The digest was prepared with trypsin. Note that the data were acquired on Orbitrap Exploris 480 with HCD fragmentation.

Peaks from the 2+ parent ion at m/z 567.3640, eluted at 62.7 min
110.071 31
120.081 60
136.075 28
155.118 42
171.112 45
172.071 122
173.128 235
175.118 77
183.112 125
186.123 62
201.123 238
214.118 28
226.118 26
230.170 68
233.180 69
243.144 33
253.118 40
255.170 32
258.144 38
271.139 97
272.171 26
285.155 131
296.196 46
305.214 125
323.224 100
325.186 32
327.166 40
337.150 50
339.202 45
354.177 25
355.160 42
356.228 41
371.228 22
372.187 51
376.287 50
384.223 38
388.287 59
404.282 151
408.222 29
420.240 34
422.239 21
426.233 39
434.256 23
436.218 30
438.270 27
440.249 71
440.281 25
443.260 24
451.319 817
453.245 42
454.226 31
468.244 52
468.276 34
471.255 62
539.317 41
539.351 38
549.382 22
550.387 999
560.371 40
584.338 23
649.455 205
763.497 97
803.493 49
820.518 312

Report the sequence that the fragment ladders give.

The precursor at m/z 567.3640, charge 2+, has a neutral mass of 1132.713 Da.

The y ladder begins at 19.018 (water plus a proton) and is read from the C-terminus:
y1 451.319: +432.301 = K(+304.21)
y2 550.387: +99.068 = V
y3 649.455: +99.068 = V
y4 763.497: +114.042 = N
y5 820.518: +57.021 = G
Beyond the last y ion, up to the whole peptide (MH+): 313.20 = a gap (residues unknown)

b-ion series, N-terminus onward, starting at 1.007 (a proton):
b2 201.123: +200.116 = perhaps L/I + S, or T + V (order unknown)
b4 371.228: +170.105 = perhaps A + V, or G + L/I (order unknown)
b6 584.338: +213.110 = perhaps G + R, or N + V (order unknown)
Delta mass, final b ion to full peptide (MH+ minus water): 531.37 = perhaps K(+304.21) + V (order unknown)

The complement of y 820.518 lies 113.09 from b 201.123: L/I

These singly charged ions give only part of the sequence: <gap 200.116>LGNVVK(tmtpro). Leu and Ile weigh the same, so both are written L.

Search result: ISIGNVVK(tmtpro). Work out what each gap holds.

200.116 = IS (calculated 200.116)
The peptide's calculated mass is 1132.714 Da.

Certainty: 0.99
Matched peaks:
171.112	internal IG
172.071	internal GN
173.128	a(2)
183.112	b(2)-18
186.123	internal NV-28
201.123	b(2)
214.118	internal NV
258.144	internal SIG
271.139	internal GNV
285.155	internal IGN
296.196	b(3)-18
305.214	intact tag
371.228	b(4)
372.187	internal SIGN
384.223	internal IGNV
451.319	y(1)
468.244	b(5)-17
550.387	y(2)
584.338	b(6)
649.455	y(3)
763.497	y(4)
803.493	y(5)-17
820.518	y(5)